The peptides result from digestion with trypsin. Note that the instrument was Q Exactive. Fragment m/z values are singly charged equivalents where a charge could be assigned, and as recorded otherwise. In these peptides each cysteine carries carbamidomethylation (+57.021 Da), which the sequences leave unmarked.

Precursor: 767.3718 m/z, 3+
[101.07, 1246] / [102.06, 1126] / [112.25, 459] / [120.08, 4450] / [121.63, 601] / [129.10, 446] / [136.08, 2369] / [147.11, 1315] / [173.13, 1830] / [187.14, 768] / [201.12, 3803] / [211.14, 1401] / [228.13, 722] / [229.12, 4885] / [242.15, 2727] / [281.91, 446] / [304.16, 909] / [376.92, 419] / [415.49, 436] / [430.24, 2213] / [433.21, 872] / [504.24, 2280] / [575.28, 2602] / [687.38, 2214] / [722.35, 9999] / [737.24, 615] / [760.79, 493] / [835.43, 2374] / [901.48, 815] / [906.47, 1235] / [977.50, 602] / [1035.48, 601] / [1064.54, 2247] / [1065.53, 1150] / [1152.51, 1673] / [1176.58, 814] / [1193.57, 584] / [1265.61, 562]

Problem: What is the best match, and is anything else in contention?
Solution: TVNDLHDIDELEALFAAEER - 99%

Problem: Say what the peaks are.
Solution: 102.06 imm. E, 120.08 imm. F, 173.13 a2, 201.12 b2, 229.12 DL internal, 304.16 y2, 433.21 y3, 504.24 y4, 575.28 y5, 722.35 y6, 835.43 y7, 906.47 y8, 1152.51 b10, 1265.61 b11

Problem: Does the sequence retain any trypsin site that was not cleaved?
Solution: None.

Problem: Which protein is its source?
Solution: Flagellar attachment zone protein 1 conserved domain-containing protein (Tb09.160.1160, Q38FS0), residues 377 to 396.